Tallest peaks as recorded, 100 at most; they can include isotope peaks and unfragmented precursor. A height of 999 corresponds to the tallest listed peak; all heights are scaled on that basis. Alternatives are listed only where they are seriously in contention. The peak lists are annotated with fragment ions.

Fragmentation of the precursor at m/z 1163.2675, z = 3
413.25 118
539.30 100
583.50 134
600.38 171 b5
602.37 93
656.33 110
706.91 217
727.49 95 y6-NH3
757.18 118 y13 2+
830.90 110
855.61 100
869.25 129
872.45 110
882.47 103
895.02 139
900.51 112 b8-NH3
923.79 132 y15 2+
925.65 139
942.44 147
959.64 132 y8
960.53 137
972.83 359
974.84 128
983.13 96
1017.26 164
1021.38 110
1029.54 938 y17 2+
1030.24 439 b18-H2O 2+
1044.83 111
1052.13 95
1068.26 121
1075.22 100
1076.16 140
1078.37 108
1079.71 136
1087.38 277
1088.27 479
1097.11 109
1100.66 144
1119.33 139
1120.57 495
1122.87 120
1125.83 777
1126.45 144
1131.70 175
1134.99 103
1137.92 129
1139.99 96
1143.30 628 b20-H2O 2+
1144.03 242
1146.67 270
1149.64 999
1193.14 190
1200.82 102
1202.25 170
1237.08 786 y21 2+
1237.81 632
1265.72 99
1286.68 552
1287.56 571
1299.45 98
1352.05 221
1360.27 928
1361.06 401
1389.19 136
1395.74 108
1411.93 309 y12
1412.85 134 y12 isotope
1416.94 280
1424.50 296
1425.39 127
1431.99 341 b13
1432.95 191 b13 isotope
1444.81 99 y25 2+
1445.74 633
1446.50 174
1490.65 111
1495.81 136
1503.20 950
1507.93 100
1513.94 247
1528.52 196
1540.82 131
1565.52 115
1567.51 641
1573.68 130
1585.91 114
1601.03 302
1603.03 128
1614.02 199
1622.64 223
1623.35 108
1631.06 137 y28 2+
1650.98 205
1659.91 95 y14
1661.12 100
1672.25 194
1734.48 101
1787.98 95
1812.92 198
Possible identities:
1. [Carbamyl]-ALKEDGIFVAQTDNPWFTPELITNVQRDVK [speculative]

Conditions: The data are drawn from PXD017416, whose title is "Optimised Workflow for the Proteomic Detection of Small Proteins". Species of origin: Bacillus subtilis subsp. subtilis str. 168. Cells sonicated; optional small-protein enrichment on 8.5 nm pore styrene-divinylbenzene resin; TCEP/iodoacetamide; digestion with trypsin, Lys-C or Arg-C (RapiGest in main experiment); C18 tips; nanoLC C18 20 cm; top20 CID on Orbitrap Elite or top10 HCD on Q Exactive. Recorded for this sample: strain: 168 trp+; material: cells; extract: Lys-C digest; method: LTQ Orbitrap Elite, CID. Proteins were subjected to digestion with trypsin. Fragmentation = CID. Fragment masses are of low resolution, good to about 0.5 m/z.